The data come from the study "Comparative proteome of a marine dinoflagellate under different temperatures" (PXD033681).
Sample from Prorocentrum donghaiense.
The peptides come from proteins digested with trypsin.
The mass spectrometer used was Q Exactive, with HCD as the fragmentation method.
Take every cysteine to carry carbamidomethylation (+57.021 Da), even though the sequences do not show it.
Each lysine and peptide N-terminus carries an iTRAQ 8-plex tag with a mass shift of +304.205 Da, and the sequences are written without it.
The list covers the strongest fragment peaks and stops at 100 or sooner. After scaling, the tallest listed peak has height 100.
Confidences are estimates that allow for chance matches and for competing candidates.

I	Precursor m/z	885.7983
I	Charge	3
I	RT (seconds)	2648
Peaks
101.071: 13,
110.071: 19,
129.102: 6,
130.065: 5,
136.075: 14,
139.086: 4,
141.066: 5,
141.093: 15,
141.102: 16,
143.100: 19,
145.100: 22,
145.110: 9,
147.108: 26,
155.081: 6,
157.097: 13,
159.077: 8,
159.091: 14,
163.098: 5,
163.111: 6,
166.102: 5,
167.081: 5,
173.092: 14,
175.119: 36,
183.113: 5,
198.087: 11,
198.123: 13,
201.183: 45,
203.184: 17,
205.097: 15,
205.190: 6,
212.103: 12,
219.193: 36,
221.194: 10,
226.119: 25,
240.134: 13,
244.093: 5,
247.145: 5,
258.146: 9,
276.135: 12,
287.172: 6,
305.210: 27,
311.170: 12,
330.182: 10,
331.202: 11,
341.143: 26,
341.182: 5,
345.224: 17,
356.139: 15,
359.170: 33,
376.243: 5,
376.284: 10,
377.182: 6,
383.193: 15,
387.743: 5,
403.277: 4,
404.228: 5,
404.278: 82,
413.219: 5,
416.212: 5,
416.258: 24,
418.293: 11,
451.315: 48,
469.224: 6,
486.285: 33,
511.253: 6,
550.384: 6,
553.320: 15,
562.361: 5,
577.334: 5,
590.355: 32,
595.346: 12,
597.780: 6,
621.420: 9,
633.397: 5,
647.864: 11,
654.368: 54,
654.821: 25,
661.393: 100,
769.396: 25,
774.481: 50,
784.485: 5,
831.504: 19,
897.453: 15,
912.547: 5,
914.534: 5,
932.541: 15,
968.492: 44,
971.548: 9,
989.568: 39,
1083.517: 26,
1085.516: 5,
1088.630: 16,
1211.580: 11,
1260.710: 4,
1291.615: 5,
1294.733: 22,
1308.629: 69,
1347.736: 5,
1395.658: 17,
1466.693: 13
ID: VWAIGTGVTASPQDAQDTHAGIR (confident)
Formula: C108[13C]7H183N34[15N]O37
Precursor mass error: +0.4 ppm
Bonds covered: 21 of 22
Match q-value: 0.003
Ion assignments:
* 175.12 = y1
* 345.22 = y3
* 416.26 = y4
* 553.32 = y5
* 654.37 = y6
* 769.40 = y7
* 897.45 = y8
* 968.49 = y9
* 1083.52 = y10
* 1211.58 = y11
* 1308.63 = y12
* 654.82 = y12++
* 1395.66 = y13
* 1466.69 = y14
* 404.28 = b1
* 590.36 = b2
* 661.39 = b3
* 774.48 = b4
* 831.50 = b5
* 932.54 = b6
* 989.57 = b7
* 1088.63 = b8
* 1260.71 = b10
* 1347.74 = b11
* 597.78 = y11-NH3++
* 1291.62 = y12-NH3
* 914.53 = b6-H2O
* 971.55 = b7-H2O
* 376.28 = a1
* 562.36 = a2
* 633.40 = a3
* 129.10 = internal GV-CO
* 141.07 = internal GT-H2O
* 155.08 = internal TA-H2O
* 157.10 = internal GV
* 159.08 = internal GT
* 173.09 = internal TA
* 198.12 = internal PQ-CO
* 226.12 = internal PQ
* 240.13 = internal TGV-H2O
* 244.09 = internal QD
* 258.15 = internal TGV
* 341.14 = internal PQD
* 101.07 = Imm-Q
* 110.07 = Imm-H
* 159.09 = Imm-W
* 305.21 = cleaved tag